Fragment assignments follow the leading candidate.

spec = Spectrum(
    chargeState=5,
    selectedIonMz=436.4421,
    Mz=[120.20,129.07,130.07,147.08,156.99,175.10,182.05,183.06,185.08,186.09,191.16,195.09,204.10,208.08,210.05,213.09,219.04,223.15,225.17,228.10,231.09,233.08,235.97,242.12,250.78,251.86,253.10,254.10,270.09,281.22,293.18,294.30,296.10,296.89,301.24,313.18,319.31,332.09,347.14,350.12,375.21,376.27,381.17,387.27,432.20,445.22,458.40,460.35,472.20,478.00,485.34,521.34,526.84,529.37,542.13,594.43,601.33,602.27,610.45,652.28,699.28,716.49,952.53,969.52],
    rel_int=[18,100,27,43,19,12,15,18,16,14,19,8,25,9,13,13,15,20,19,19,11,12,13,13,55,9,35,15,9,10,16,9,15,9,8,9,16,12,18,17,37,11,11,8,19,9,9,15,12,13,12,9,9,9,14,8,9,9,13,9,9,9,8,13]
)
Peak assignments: y1 +K = 147.08 | y2 +G = 204.10 | y4 +GN = 375.21 | y7 +PIN = 699.28 | y9 +NR = 969.52 | y10^2+ +L = 542.13 | y11^2+ +H = 610.45 | y13^2+ +PD = 716.49 | b2 +IK = 242.12 | b3 +A = 313.18 | b4 +F = 460.35 | y1-H2O = 129.07 | y9-NH3 = 952.53 | b2-NH3 = 225.17 | immonium F = 120.20 | y4 isotope = 376.27
Shortlist:
* IKAFLSSPDHLNRPINGNGK	99%
Mods: none
Formula: C96H156N30O28
Error: +1.6 ppm
Intensity explained: 34%
Measured neutral mass: 2177.174 Da
Order not fixed by the main ion series: I1-K2, L5-S7, P8-D9, N12-R13, P14-N16, G17-N18

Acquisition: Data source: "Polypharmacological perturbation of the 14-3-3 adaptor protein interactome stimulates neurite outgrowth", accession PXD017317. Taxonomy: Rattus norvegicus. The sample: material: cortical neuron lysate; time: 7 days in vitro; extract: GST-14-3-3 epsilon pull-down. Digestion of the proteins employed trypsin. Spectrometer: Orbitrap Fusion. MS2 resolution: low (0.5 m/z tolerance).